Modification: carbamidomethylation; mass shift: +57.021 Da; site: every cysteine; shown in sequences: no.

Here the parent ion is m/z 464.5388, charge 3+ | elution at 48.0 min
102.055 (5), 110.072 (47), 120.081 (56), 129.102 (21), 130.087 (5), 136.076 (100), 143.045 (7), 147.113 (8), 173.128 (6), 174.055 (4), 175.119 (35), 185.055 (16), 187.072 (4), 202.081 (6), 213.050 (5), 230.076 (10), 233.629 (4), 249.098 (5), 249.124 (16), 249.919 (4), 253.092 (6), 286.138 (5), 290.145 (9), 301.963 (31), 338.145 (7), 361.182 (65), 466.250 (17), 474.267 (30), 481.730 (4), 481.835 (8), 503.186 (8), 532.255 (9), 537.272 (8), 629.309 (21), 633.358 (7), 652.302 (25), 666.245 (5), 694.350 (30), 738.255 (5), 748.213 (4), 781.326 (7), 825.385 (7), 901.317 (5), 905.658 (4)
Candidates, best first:
1. DNAEHMGYLADR - high, 99%
Modified residues: none
Elemental formula: C57H86N18O21S
Calculated monoisotopic mass: 1390.5936 Da
Precursor error: +0.7 ppm
Intensity explained: 54%
Observed mass: 1390.595 Da
Order not fixed by the main ion series: D1-N2, A3-E4, G7-Y8
Fragment annotation: immonium E 102.055, immonium H 110.072, immonium Y 136.076, y1 175.119, internal AD 187.072, a2 202.081, b2-NH3 213.050, b2 230.076, y2 290.145, internal AEH 338.145, y3 361.182, y4 474.267, y8 2+ 481.730, y6 694.350, b7-NH3 738.255, y7 825.385, b8-NH3 901.317

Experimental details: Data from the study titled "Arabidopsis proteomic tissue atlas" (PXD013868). Species of origin: Arabidopsis thaliana. Sample details: strain: Columbia-0; genotype: wild type. Protease: trypsin. Spectra from Q Exactive HF, fragmentation method HCD.